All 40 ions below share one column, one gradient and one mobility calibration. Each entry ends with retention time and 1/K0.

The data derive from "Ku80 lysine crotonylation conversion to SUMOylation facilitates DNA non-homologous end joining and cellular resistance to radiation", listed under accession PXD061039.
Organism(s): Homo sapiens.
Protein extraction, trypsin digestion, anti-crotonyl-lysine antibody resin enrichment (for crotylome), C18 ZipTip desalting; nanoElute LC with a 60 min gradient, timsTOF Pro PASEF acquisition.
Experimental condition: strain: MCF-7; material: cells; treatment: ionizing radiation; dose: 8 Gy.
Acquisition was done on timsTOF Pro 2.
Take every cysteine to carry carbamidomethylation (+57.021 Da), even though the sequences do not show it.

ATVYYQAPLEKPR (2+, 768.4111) RT 19.0 min; 1/K0 = 1.099
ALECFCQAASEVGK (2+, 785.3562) RT 33.2 min; 1/K0 = 1.040
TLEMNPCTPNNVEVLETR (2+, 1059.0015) RT 45.4 min; 1/K0 = 1.194
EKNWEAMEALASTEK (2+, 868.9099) RT 33.9 min; 1/K0 = 1.104
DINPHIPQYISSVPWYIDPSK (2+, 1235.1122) RT 75.5 min; 1/K0 = 1.320
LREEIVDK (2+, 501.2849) RT 6.5 min; 1/K0 = 0.850
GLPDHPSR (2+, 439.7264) RT 0.0 min; 1/K0 = 0.785
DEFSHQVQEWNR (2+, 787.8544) RT 23.5 min; 1/K0 = 1.012
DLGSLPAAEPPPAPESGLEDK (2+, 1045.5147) RT 47.9 min; 1/K0 = 1.218
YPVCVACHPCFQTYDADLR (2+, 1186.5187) RT 42.1 min; 1/K0 = 1.277
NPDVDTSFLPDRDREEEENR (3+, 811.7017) RT 24.6 min; 1/K0 = 0.975
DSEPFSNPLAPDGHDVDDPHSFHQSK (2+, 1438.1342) RT 33.2 min; 1/K0 = 1.326
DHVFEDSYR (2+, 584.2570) RT 10.5 min; 1/K0 = 0.913
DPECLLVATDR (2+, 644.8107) RT 34.6 min; 1/K0 = 0.953
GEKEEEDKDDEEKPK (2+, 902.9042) RT 6.5 min; 1/K0 = 1.081
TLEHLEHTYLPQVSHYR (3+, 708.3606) RT 28.8 min; 1/K0 = 0.973
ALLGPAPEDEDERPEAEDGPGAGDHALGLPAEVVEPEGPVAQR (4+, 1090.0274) RT 57.0 min; 1/K0 = 1.054
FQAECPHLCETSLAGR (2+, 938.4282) RT 26.5 min; 1/K0 = 1.139
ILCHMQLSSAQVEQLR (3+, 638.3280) RT 34.8 min; 1/K0 = 0.876
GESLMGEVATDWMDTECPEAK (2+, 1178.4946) RT 69.2 min; 1/K0 = 1.256
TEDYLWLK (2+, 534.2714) RT 42.3 min; 1/K0 = 0.888
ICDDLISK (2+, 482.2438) RT 17.3 min; 1/K0 = 0.866
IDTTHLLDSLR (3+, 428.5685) RT 46.6 min; 1/K0 = 0.779
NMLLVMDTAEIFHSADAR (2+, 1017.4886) RT 70.9 min; 1/K0 = 1.293
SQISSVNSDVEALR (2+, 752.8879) RT 29.5 min; 1/K0 = 1.030
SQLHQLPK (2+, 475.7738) RT 2.9 min; 1/K0 = 0.832
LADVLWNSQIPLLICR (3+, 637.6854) RT 81.1 min; 1/K0 = 0.902
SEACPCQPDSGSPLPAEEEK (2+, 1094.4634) RT 19.0 min; 1/K0 = 1.173
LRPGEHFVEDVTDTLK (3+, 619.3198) RT 38.3 min; 1/K0 = 0.828
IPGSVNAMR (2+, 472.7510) RT 11.4 min; 1/K0 = 0.822
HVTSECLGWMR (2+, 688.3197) RT 22.3 min; 1/K0 = 0.977
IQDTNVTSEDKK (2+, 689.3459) RT 0.8 min; 1/K0 = 0.988
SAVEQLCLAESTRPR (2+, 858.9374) RT 23.5 min; 1/K0 = 1.142
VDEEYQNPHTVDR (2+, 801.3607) RT 6.9 min; 1/K0 = 1.042
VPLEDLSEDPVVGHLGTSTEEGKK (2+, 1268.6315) RT 42.8 min; 1/K0 = 1.319
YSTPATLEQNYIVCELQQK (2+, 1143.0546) RT 60.0 min; 1/K0 = 1.252
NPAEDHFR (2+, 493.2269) RT 3.0 min; 1/K0 = 0.821
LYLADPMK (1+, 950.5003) RT 31.6 min; 1/K0 = 1.144
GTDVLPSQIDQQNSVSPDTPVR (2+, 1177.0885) RT 40.3 min; 1/K0 = 1.256
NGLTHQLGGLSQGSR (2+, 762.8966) RT 13.6 min; 1/K0 = 1.020